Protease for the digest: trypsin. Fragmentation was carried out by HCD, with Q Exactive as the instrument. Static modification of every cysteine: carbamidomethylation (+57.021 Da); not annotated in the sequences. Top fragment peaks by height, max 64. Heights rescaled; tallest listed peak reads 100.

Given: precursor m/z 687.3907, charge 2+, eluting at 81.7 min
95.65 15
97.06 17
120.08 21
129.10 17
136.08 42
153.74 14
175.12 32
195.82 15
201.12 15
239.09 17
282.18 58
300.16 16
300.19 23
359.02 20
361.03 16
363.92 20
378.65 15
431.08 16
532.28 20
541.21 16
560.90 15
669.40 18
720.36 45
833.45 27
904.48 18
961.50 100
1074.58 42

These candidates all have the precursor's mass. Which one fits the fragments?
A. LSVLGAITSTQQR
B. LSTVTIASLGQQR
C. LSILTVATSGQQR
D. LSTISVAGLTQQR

LSVLGAITSTQQR, option A. Count the b and y ions that match: 9 for A, 2 for B, 2 for C and 3 for D.

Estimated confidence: 99%
Peak identities:
| m/z | ion |
|---|---|
| 175.12 | y1 |
| 201.12 | b2 |
| 282.18 | b3-H2O |
| 300.19 | b3 |
| 532.28 | y4 |
| 720.36 | y6 |
| 833.45 | y7 |
| 904.48 | y8 |
| 961.50 | y9 |
| 1074.58 | y10 |